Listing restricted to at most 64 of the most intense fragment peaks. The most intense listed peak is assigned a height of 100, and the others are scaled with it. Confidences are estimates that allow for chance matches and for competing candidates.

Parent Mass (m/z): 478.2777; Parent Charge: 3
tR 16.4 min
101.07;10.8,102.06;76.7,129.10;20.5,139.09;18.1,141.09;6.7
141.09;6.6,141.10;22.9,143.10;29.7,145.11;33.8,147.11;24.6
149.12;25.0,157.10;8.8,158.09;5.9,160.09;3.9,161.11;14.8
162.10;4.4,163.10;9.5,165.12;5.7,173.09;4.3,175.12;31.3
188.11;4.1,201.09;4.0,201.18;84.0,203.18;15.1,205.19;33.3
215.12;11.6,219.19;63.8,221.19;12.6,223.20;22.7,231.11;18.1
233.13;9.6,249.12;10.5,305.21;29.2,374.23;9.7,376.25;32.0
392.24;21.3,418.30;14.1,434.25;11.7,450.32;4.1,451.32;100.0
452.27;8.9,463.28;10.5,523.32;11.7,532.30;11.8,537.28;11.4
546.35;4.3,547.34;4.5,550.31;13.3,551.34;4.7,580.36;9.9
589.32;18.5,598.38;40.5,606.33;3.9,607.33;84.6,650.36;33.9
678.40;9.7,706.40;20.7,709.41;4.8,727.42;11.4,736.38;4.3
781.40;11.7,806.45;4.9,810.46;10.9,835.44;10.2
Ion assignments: 451.32 y1, 598.38 y2, 727.42 y3, 392.24 b1, 463.28 b2, 550.31 b3, 607.33 b4, 706.40 b5, 835.44 b6, 709.41 y3-H2O, 532.30 b3-H2O, 589.32 b4-H2O, 678.40 a5, 102.06 immonium E, 305.21 tag ion
Ranked matches: {"[+304.2054]-SASGVEFK[+304.2054]": "99%"}
PTMs: an iTRAQ 8-plex tag on the N-terminus and an iTRAQ 8-plex tag on K8
Molecular formula: C50[13C]14H105N15[15N]2O19
Precursor mass error: -4.9 ppm
Organism: Acanthochromis polyacanthus
Observed mass: 1431.811 Da
Order taken from the database: none

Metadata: Taxon: Acanthochromis polyacanthus. The peptides come from proteins digested with trypsin. MS instrument: Q Exactive HF.